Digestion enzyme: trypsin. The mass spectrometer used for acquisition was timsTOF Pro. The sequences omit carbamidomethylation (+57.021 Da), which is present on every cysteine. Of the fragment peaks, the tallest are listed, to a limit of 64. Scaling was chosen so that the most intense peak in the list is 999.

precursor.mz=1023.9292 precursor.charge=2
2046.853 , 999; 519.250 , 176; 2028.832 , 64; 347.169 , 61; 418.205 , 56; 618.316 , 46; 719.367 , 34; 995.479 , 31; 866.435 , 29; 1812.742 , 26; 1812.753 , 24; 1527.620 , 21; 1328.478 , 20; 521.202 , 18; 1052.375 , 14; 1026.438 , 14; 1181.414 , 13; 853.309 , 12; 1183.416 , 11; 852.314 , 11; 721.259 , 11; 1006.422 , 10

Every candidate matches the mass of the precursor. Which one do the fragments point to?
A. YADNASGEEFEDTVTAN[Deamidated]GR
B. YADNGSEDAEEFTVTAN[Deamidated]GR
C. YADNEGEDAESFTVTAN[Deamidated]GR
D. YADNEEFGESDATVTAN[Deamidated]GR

The answer is YADNGSEDAEEFTVTAN[Deamidated]GR, option B. Matched fragment ions of the b and y series: 7 for A, 13 for B, 9 for C and 7 for D.

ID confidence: 0.95
Peak assignments: 347.169 y3, 418.205 y4, 519.250 y5, 521.202 b5, 618.316 y6, 719.367 y7, 852.314 b8, 866.435 y8, 995.479 y9, 1052.375 b10, 1181.414 b11, 1328.478 b12, 1812.753 y17, 2046.853 parent